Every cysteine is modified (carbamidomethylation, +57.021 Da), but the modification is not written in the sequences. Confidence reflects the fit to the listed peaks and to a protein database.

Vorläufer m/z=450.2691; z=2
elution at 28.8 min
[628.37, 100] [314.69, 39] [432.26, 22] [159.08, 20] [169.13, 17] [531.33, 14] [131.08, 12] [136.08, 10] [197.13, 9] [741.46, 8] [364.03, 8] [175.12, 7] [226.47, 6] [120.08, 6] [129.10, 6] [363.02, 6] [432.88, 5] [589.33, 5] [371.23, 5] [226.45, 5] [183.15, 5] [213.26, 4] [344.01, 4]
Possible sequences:
- SALPVLGSR [0.98]
Mods: none
Monoisotopic mass: 898.5236 Da
Intensity explained: 78%
Bonds covered: 5 of 8
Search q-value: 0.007
Peak identities: y1 at 175.12, y4 at 432.26, y5 at 531.33, y6 at 628.37, y6++ at 314.69, y7 at 741.46, y7++ at 371.23, b2 at 159.08, a2 at 131.08, int PV-CO at 169.13, int PV at 197.13

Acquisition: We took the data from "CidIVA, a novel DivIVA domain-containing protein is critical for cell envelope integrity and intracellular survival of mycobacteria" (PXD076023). Sample details: organism: Mycobacterium smegmatis; material: cell lysate immunoprecipitate; treatment: anti-FLAG pull-down; time: 12 h growth. enzyme=trypsin. Fragmentation: HCD; instrument: orbitrap.